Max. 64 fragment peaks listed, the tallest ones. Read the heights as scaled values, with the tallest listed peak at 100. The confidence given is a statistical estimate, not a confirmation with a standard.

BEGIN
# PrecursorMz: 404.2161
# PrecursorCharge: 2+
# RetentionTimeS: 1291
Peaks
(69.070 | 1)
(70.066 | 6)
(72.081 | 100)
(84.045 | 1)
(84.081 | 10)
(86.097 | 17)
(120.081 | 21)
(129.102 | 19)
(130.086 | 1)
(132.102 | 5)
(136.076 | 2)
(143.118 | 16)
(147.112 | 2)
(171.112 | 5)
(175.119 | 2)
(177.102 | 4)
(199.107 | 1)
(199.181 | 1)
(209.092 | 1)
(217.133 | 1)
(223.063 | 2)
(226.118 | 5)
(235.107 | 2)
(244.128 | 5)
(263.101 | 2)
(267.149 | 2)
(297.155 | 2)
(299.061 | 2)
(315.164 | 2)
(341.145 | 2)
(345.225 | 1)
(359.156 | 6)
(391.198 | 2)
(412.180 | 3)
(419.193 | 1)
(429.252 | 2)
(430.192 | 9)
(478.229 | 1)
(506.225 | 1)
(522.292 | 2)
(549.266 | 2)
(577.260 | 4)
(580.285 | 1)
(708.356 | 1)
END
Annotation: 72.081 = V immonium, 84.081 = K-NH3 immonium, 86.097 = L/I immonium, 120.081 = F immonium, 132.102 = y1, 143.118 = a2, 171.112 = b2, 199.107 = b4-NH3²⁺, 235.107 = internal DF-CO, 244.128 = internal DK, 263.101 = internal DF, 315.164 = internal ADK, 359.156 = internal DKD, 391.198 = internal KDF, 430.192 = internal ADKD, 506.225 = internal DKDF, 522.292 = y4, 708.356 = y6
Ranking:
- VADKDFL | outside chance
Precursor neutral mass: 806.418 Da

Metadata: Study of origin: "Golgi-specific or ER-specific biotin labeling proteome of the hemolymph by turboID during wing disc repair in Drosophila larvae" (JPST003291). The material is from Drosophila melanogaster. Sample details: material: larval hemolymph; genotype: fat body Mgat2-V5-TurboID (Golgi-targeted); treatment: wing disc ablation. Peptides were produced with trypsin as the protease. Instrument: Q Exactive (fragmentation by HCD).